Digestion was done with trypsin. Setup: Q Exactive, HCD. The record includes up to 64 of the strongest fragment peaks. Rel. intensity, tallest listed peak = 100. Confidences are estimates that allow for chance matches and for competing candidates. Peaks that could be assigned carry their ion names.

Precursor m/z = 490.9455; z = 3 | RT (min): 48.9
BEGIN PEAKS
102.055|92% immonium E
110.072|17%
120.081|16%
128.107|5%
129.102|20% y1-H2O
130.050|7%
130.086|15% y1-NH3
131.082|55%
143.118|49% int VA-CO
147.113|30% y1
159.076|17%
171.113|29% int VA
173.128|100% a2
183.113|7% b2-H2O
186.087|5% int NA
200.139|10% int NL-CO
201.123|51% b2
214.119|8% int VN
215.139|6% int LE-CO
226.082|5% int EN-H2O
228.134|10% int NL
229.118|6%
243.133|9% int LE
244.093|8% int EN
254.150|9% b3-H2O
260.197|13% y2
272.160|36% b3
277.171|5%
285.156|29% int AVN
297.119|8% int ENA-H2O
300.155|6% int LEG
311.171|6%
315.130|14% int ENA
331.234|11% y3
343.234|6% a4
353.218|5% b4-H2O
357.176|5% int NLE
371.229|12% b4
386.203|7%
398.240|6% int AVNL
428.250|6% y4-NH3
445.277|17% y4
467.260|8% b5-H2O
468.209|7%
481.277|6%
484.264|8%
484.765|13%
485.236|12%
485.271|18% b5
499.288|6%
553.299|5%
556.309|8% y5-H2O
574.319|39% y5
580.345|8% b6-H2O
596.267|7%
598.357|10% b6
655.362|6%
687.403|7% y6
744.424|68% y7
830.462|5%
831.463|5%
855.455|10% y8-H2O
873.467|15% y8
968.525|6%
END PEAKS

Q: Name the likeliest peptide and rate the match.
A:
* TVAVNLEGIENALK	near certain

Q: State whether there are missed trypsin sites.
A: No missed sites.

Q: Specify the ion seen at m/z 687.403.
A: That peak, m/z 687.403, is y6: the last 6 residues (IENALK), charge 1+.

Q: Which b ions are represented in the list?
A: b2, b3, b4, b5 and b6.

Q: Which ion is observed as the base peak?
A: m/z 173.128 is due to a2, that is, the first 2 residues (TV), charge 1+, minus CO.